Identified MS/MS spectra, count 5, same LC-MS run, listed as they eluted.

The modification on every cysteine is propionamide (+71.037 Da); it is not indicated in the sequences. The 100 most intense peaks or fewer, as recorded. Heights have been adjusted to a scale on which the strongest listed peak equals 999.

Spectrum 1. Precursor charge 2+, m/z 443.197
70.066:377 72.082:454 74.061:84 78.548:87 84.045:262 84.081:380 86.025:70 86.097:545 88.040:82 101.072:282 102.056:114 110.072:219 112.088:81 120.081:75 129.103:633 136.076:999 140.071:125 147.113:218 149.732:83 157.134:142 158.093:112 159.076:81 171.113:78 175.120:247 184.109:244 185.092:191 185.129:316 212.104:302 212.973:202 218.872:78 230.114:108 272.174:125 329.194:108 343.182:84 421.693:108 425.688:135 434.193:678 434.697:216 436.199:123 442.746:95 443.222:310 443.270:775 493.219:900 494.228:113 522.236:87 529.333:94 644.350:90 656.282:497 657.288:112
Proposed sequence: QTYGSCR
Certainty: good
Peaks accounted for: 74.06: T immonium, 84.05: Q-NH3 immonium, 101.07: a1, 112.09: R-NH3 immonium, 136.08: Y immonium, 158.09: y1-NH3, 175.12: y1, 212.10: b2-H2O, 230.11: b2, 434.19: parent-H2O++, 434.70: parent-H2O++ M+1, 436.20: y3, 493.22: y4, 656.28: y5, 657.29: y5 M+1

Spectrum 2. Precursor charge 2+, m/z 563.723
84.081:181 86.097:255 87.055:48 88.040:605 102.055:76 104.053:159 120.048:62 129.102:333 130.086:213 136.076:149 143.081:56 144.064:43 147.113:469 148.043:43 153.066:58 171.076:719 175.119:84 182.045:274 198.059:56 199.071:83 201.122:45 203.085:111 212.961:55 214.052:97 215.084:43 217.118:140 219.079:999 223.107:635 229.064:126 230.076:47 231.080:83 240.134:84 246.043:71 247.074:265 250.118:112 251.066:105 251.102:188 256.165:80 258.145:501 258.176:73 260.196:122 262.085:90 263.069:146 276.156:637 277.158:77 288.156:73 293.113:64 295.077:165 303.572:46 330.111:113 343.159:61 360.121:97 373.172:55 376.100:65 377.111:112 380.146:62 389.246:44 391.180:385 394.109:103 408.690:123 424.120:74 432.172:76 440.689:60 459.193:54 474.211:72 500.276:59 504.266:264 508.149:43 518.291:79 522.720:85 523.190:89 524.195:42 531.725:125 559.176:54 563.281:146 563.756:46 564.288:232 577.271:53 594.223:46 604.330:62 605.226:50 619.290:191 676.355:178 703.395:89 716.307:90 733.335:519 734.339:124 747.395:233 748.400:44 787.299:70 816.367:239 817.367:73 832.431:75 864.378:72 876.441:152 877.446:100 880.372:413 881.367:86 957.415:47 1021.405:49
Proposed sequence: DMM[Oxidation]NDIDEK
Certainty: good
Peaks accounted for: 84.08: K-NH3 immonium, 86.10: L/I immonium, 87.06: N immonium, 88.04: a1, 102.06: E immonium, 104.05: M immonium, 129.10: y1-H2O, 130.09: y1-NH3, 147.11: y1, 219.08: a2, 229.06: b2-H2O, 230.08: internal ND, 247.07: b2, 258.15: y2-H2O, 262.09: internal M[Oxidation]N, 276.16: y2, 277.16: y2 M+1, 330.11: b3-CH4SO, 343.16: internal NDI, 373.17: y3-H2O, 376.10: b3-H2O, 377.11: internal M[Oxidation]ND, 391.18: y3, 394.11: b3, 408.69: y7-CH4SO++, 432.17: y7-NH3++, 440.69: y7++, 504.27: y4, 508.15: b4, 531.73: parent-CH4SO++, 619.29: y5, 716.31: y6-NH3, 733.34: y6, 734.34: y6 M+1, 816.37: y7-CH4SO, 817.37: y7-CH4SO M+1, 880.37: y7
Probable second peptide in the scan: SYEAGTEITR, charge 2, m/z 563.77; its peaks: 175.12: y1, 251.10: b2, 380.15: b3, 518.29: y4, 747.40: y7, 876.44: y8

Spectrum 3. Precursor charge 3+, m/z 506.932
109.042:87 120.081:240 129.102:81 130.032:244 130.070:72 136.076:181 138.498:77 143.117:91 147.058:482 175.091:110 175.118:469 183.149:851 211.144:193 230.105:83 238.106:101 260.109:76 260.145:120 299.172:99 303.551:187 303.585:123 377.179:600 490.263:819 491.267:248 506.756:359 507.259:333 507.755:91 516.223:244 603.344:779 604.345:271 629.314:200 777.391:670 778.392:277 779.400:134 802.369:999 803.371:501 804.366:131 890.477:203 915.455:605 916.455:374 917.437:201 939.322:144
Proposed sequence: MAGAQGLLCLLSDR
Certainty: firm
Peaks accounted for: 175.09: a2, 175.12: y1, 260.11: b3, 299.17: internal QGL, 377.18: y3, 490.26: y4, 491.27: y4 M+1, 516.22: b6, 603.34: y5, 604.35: y5 M+1, 629.31: b7, 777.39: y6, 778.39: y6 M+1, 779.40: y6 M+2, 890.48: y7

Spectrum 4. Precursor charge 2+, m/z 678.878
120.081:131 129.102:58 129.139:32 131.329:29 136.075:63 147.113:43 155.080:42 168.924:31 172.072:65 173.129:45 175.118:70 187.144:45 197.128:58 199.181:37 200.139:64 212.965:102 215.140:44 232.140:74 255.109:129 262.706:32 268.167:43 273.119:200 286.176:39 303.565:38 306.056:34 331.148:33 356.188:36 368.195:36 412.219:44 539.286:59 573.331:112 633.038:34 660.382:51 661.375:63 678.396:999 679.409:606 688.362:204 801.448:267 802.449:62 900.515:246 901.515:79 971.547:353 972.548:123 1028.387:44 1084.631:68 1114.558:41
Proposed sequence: GNTLAVLDVLEGR
Certainty: firm
Peaks accounted for: 172.07: b2, 175.12: y1, 187.14: internal TL-CO, 197.13: internal TL-H2O, 215.14: internal TL, 232.14: y2, 255.11: b3-H2O, 268.17: internal TLA-H2O, 273.12: b3, 286.18: internal TLA, 368.20: b4-H2O, 539.29: b6-NH3, 573.33: y5, 688.36: y6, 801.45: y7, 802.45: y7 M+1, 900.52: y8, 901.52: y8 M+1, 971.55: y9, 972.55: y9 M+1, 1084.63: y10

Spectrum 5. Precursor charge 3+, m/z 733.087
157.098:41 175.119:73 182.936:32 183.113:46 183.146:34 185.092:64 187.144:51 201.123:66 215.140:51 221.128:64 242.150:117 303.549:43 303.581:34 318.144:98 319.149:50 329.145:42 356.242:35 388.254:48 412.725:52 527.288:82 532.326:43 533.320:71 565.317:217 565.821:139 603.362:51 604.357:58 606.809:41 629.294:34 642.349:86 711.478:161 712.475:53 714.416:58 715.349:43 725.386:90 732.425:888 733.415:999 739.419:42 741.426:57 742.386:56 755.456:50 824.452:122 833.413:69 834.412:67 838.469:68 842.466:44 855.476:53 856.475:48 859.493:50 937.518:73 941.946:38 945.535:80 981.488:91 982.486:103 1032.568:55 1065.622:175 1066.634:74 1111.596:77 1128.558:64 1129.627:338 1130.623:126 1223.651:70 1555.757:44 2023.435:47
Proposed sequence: VTLQEAVTLLPSSM[Oxidation]PLLLQK
Certainty: good
Peaks accounted for: 183.11: b2-H2O, 201.12: b2, 329.15: internal QEA, 356.24: y6++, 388.25: y3, 533.32: y10-CH4SO++, 565.32: y10++, 565.82: y10++ M+1, 629.29: internal PSSM[Oxidation]PL, 642.35: b6, 711.48: y6, 741.43: b7, 824.45: b8-H2O, 842.47: b8, 937.52: b9-H2O, 945.54: y8, 1032.57: y9, 1065.62: y10-CH4SO, 1066.63: y10-CH4SO M+1, 1111.60: y10-H2O, 1129.63: y10, 1130.62: y10 M+1

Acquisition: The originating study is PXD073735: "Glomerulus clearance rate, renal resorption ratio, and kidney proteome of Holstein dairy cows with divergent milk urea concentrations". Organism: Bos taurus. Peptides were produced with trypsin as the protease. Data were collected on Q Exactive HF.